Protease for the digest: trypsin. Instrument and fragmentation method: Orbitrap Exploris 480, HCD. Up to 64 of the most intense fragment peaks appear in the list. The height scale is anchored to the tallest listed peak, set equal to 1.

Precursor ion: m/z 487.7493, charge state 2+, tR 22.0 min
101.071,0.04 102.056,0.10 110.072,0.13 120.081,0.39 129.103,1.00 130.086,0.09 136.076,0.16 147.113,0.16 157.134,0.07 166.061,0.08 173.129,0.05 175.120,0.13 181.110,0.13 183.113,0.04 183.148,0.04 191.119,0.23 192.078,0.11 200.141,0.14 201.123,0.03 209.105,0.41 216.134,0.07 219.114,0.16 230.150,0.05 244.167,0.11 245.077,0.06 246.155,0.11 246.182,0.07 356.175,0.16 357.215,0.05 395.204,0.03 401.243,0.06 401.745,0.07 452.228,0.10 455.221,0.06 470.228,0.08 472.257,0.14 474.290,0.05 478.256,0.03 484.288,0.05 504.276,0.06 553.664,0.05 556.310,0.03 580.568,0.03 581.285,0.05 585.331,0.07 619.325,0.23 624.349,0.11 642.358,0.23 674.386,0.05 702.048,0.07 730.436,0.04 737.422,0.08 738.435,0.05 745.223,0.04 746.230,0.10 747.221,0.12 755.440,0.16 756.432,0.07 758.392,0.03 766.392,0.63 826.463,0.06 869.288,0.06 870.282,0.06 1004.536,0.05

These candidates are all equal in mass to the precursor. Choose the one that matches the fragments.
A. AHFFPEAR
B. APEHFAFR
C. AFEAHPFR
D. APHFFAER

A = AHFFPEAR. Totals of matched b and y ions: 8 for A, 2 for B, 4 for C and 2 for D.

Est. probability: 99%
Ions assigned: 102.056: E immonium, 110.072: H immonium, 120.081: F immonium, 175.120: y1, 181.110: a2, 209.105: b2, 246.155: y2, 356.175: b3, 452.228: y7++, 472.257: y4, 619.325: y5, 766.392: y6